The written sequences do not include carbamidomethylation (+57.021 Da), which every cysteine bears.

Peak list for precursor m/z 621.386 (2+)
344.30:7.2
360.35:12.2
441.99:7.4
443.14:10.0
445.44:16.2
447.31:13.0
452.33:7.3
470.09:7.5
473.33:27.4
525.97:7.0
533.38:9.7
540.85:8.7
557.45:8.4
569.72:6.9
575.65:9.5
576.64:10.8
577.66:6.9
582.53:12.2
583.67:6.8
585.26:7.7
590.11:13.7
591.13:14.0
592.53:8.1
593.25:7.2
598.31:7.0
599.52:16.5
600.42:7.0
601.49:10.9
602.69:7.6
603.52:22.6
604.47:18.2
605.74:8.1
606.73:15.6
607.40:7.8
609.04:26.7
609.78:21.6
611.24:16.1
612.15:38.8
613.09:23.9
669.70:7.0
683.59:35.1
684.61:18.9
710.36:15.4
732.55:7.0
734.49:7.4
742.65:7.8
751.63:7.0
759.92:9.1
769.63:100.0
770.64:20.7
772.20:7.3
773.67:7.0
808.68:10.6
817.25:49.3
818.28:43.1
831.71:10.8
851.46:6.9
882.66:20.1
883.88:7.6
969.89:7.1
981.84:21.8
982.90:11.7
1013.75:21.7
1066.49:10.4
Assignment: IFVIPVADVIR [0.90]
PTMs: none | Elemental formula: C60H100N14O14 | Theoretical neutral mass: 1240.7543 Da | Bonds covered: 4 of 10 | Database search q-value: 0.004 | Neutral mass: 1240.757 Da
Peak assignments:
* 360.35 = b(3)
* 441.99 = y(8)^2
* 445.44 = a(4)
* 473.33 = b(4)
* 612.15 = p-H2O^2
* 669.70 = b(6)
* 751.63 = y(7)-H2O
* 769.63 = y(7)
* 770.64 = y(7)+i
* 882.66 = y(8)
* 981.84 = y(9)
* 982.90 = y(9)+i

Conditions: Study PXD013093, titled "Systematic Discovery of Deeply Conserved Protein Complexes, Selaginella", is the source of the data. Taxon: Selaginella moellendorffii. The proteins were cleaved with trypsin. Which instrument? Orbitrap Fusion Lumos. Expect fragment mass errors of up to 0.5 m/z.